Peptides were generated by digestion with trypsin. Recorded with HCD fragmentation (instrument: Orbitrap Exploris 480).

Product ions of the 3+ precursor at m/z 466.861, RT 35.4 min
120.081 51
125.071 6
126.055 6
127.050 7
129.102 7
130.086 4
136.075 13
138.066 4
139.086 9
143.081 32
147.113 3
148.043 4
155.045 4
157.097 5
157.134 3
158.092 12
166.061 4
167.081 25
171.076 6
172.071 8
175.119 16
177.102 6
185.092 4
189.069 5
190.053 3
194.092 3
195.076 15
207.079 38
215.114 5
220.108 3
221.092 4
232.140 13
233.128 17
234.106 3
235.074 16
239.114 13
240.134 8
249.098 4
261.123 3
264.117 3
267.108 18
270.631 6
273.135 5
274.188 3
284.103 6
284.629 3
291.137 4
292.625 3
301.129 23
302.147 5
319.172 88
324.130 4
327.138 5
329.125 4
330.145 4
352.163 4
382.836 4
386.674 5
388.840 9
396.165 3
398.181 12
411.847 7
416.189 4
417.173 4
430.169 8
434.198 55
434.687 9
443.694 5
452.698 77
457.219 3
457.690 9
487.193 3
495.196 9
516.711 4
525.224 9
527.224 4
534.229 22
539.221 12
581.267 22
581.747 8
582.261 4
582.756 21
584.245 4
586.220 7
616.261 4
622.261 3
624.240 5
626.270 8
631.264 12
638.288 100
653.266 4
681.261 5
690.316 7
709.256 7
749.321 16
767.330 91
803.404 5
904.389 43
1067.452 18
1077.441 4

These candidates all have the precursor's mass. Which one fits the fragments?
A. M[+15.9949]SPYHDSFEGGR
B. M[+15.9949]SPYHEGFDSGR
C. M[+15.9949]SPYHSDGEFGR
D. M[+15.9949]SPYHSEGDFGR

B, which is M[+15.9949]SPYHEGFDSGR.

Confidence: 0.99
Peak labels:
* 175.119 = y(1)
* 232.140 = y(2)
* 319.172 = y(3)
* 434.198 = y(4)
* 581.267 = y(5)
* 291.137 = y(5) 2+
* 638.288 = y(6)
* 767.330 = y(7)
* 904.389 = y(8)
* 452.698 = y(8) 2+
* 1067.452 = y(9)
* 534.229 = y(9) 2+
* 582.756 = y(10) 2+
* 388.840 = y(10) 3+
* 626.270 = y(11) 2+
* 235.074 = b(2)
* 158.092 = y(1)-NH3
* 215.114 = y(2)-NH3
* 302.147 = y(3)-NH3
* 416.189 = y(4)-H2O
* 417.173 = y(4)-NH3
* 749.321 = y(7)-H2O
* 443.694 = y(8)-H2O 2+
* 525.224 = y(9)-H2O 2+
* 171.076 = b(2)-CH4SO
* 207.079 = a(2)
* 157.097 = int SP-CO
* 167.081 = int SP-H2O
* 185.092 = int SP
* 233.128 = int PY-CO
* 239.114 = int HE-CO
* 249.098 = int HE-H2O
* 261.123 = int PY
* 267.108 = int HE
* 273.135 = int YH-CO
* 301.129 = int YH
* 324.130 = int HEG
* 398.181 = int PYH
* 430.169 = int YHE
* 487.193 = int YHEG
* 527.224 = int PYHE
* 584.245 = int PYHEG
* 120.081 = immonium F
* 136.075 = immonium Y